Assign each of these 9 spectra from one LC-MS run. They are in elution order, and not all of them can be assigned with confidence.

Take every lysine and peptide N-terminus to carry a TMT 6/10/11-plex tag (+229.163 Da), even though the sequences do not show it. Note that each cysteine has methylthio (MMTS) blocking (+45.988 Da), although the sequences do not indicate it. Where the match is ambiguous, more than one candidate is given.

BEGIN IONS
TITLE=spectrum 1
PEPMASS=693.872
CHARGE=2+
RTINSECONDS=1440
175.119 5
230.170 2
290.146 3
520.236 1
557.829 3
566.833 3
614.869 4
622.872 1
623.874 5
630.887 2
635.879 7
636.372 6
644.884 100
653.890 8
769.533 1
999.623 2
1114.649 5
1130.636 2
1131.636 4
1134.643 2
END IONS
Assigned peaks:
- 175.119: y1
- 230.170: cleaved tag
- 290.146: y2
- 520.236: y4
- 557.829: b6-H3PO4++
- 644.884: parent-H3PO4++
- 769.533: b3-H3PO4
- 999.623: b5-H3PO4
- 1114.649: b6-H3PO4
Candidate peptides:
1. LKS[Phospho]TEDR | near certain

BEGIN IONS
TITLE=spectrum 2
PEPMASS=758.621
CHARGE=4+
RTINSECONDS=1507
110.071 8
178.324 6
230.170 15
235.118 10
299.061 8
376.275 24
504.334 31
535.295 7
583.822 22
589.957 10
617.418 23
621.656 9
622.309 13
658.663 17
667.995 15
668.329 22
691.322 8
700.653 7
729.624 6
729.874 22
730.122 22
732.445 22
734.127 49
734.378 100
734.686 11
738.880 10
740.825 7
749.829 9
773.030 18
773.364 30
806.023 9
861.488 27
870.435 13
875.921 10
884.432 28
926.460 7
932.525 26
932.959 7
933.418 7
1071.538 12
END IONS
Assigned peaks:
- 110.071: immonium H
- 230.170: cleaved tag
- 235.118: internal PH
- 376.275: y1
- 504.334: y2
- 535.295: y7++
- 583.822: y8++
- 617.418: y3
- 621.656: y14+++
- 700.653: b16+++
- 732.445: y4
- 734.127: parent-H3PO4++++
- 734.378: parent-H3PO4++++ isotope
- 861.488: y5
- 884.432: b14-H3PO4++
- 932.525: y6
- 932.959: b15-H3PO4++
- 933.418: b14++
- 1071.538: b8-H3PO4
Candidate peptides:
1. RTQSS[Phospho]GQDGRPQEEPHAEDLQK | toss-up
2. RTQS[Phospho]SGQDGRPQEEPHAEDLQK | long shot
3. RT[Phospho]QSSGQDGRPQEEPHAEDLQK | long shot

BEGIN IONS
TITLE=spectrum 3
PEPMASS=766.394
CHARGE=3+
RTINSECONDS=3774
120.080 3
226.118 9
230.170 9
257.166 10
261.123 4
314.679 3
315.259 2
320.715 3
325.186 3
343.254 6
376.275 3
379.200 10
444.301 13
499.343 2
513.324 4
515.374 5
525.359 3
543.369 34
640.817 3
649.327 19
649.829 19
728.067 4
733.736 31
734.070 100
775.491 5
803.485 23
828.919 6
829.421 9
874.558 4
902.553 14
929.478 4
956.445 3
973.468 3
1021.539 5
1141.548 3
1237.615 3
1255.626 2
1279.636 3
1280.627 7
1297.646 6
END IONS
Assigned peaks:
- 226.118: internal PQ
- 230.170: cleaved tag
- 257.166: y4-H3PO4++
- 261.123: internal PY
- 314.679: y5-H3PO4++
- 315.259: a1
- 325.186: internal VPQ
- 343.254: b1
- 379.200: y6-H3PO4++
- 444.301: b2
- 513.324: y4-H3PO4
- 515.374: a3
- 525.359: b3-H2O
- 543.369: b3
- 649.327: y11-H3PO4++
- 649.829: y11-H3PO4++ isotope
- 733.736: parent-H3PO4+++
- 775.491: a5
- 803.485: b5
- 828.919: y14-H3PO4++
- 829.421: y14-H3PO4++ isotope
- 874.558: a6
- 902.553: b6
- 973.468: y8-H3PO4
- 1297.646: y11-H3PO4
Candidate peptides:
1. LTVPYVPQVTDEDRLS[Phospho]R | near certain

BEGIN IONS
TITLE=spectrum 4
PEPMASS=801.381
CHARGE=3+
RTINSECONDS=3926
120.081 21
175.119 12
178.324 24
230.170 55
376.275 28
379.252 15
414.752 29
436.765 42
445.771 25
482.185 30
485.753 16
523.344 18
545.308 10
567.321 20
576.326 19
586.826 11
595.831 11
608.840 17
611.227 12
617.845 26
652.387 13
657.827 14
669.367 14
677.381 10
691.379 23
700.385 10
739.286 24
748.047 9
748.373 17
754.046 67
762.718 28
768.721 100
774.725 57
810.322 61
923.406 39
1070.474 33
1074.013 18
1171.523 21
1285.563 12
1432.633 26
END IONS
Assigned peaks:
- 120.081: immonium F
- 175.119: y1
- 230.170: cleaved tag
- 379.252: b3-H3PO4++
- 436.765: b4-H3PO4++
- 482.185: y4
- 485.753: b4++
- 567.321: b6-H3PO4++
- 611.227: y5
- 617.845: b7-H3PO4++
- 657.827: b7-H2O++
- 691.379: b8-H3PO4++
- 739.286: y6
- 768.721: parent-H3PO4+++
- 810.322: y7
- 923.406: y8
- 1070.474: y9
- 1171.523: y10
- 1285.563: y11
- 1432.633: y12
Candidate peptides:
1. KTS[Phospho]DFNTFLAQEGCTR | likely
2. KT[Phospho]SDFNTFLAQEGCTR | long shot

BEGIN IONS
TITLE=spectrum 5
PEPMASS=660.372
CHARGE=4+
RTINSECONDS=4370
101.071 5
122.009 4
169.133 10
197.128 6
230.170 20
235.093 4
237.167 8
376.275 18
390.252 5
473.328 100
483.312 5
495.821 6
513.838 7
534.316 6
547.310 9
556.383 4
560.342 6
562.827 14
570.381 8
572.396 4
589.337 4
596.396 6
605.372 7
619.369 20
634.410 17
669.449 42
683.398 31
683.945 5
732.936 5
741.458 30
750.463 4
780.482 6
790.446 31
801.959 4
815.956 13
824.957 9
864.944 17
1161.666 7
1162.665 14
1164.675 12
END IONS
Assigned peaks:
- 101.071: immonium Q
- 169.133: internal PV-CO
- 197.128: internal PV
- 230.170: cleaved tag
- 237.167: y2++
- 376.275: y1
- 473.328: y2
- 513.838: b6-H3PO4++
- 534.316: b5++
- 562.827: b6++
- 570.381: b7-H3PO4++
- 572.396: y3
- 619.369: b7++
- 634.410: b8-H3PO4++
- 669.449: y4
- 683.398: b8++
- 683.945: b9-H3PO4++
- 732.936: b9++
- 741.458: b10-H3PO4++
- 780.482: y5-NH3
- 790.446: b10++
- 815.956: b11-H3PO4++
- 864.944: b11++
Candidate peptides:
1. KLS[Phospho]SIGIQVDCIQPVPK | toss-up
2. KLSS[Phospho]IGIQVDCIQPVPK | toss-up

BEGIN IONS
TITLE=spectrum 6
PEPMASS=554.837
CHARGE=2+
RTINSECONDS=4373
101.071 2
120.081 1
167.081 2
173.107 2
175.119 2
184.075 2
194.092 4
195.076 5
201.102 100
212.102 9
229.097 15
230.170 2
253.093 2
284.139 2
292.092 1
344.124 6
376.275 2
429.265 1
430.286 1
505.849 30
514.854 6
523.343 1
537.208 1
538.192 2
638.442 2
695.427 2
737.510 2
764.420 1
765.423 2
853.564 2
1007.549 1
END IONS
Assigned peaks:
- 175.119: y1
- 230.170: cleaved tag
- 505.849: parent-H3PO4++
- 638.442: b4-H3PO4
- 737.510: b5-H3PO4
Candidate peptides:
1. LLS[Phospho]LVVR | toss-up
2. LIS[Phospho]LVVR | toss-up

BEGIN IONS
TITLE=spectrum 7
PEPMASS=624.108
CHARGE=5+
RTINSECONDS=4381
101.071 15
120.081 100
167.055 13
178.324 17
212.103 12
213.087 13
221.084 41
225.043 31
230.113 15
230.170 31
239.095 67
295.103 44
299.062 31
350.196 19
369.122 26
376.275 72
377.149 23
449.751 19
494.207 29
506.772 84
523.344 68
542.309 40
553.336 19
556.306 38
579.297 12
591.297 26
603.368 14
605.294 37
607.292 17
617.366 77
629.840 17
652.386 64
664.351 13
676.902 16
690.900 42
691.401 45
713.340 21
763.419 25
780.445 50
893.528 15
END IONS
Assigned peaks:
- 101.071: immonium Q
- 120.081: immonium F
- 212.103: internal QT-H2O
- 230.113: internal QT
- 230.170: cleaved tag
- 376.275: y1
- 449.751: b7-H3PO4++
- 506.772: b8-H3PO4++
- 523.344: y2
- 556.306: b9-H3PO4++
- 605.294: b9++
- 629.840: b10-H3PO4++
- 652.386: y3
- 713.340: b11-H2O++
- 763.419: y4-NH3
- 780.445: y4
- 893.528: y5
Candidate peptides:
1. RIEGGSS[Phospho]NVFSM[Oxidation]FEQTQIQEFK | toss-up
2. RIEGGS[Phospho]SNVFSM[Oxidation]FEQTQIQEFK | long shot

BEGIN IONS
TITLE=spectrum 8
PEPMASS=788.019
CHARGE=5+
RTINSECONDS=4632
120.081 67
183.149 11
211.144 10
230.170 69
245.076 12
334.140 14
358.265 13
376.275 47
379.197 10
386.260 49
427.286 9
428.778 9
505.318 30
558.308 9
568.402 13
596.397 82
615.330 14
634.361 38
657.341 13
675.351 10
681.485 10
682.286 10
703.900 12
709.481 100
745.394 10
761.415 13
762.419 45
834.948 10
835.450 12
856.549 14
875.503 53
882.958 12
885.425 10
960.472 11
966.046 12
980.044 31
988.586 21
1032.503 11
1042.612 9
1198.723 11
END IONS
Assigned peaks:
- 120.081: immonium F
- 183.149: internal PI-CO
- 211.144: internal PI
- 230.170: cleaved tag
- 245.076: internal DE
- 334.140: internal FAD
- 358.265: a2
- 376.275: y1
- 386.260: b2
- 505.318: y2
- 568.402: a4
- 596.397: b4
- 634.361: y3
- 675.351: internal DDSK
- 681.485: a5
- 709.481: b5
- 745.394: y4-NH3
- 762.419: y4
- 856.549: b6
- 875.503: y5
- 980.044: b14++
- 988.586: y6
- 1042.612: b8
- 1198.723: y8
Candidate peptides:
1. GVPIIFADELDDSKPPPS[Phospho]SSM[Oxidation]PLILQEEK | long shot
2. GVPIIFADELDDSKPPPSSS[Phospho]M[Oxidation]PLILQEEK | long shot
3. GVPIIFADELDDSKPPPSS[Phospho]SM[Oxidation]PLILQEEK | long shot

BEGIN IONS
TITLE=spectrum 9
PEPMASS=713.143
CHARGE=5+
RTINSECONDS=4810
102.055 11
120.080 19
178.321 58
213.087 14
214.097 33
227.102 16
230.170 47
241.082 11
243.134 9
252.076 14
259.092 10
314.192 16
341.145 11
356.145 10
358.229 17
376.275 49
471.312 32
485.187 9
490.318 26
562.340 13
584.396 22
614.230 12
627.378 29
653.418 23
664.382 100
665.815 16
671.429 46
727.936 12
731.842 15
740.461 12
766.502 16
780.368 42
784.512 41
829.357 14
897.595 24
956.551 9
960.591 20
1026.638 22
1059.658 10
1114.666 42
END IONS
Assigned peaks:
- 102.055: immonium E
- 120.080: immonium F
- 213.087: internal PD
- 230.170: cleaved tag
- 243.134: internal LE
- 314.192: y3++
- 341.145: internal PDQ
- 358.229: b1
- 376.275: y1
- 471.312: b2
- 490.318: y2
- 584.396: b3
- 627.378: y3
- 653.418: b4-H2O
- 671.429: b4
- 731.842: y10-H3PO4++
- 740.461: y4
- 766.502: b5-H2O
- 780.368: y11-H3PO4++
- 784.512: b5
- 829.357: y11++
- 897.595: b6
- 956.551: y6-H3PO4
- 1026.638: b7
Candidate peptides:
1. QIISILESM[Oxidation]SNDTNLPDQCNS[Phospho]FLHNK | near certain

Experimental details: Species sampled: Mus musculus. Experimental condition: strain: C57BL/6J; material: quadriceps muscle; extract: TiO2 phosphopeptide enrichment (acetyl-lysine flow-through); sex: female; mixed groups: young, aged, aged + Corylin, pooled reference. Proteolytic enzyme: trypsin. Run on Orbitrap Fusion Lumos.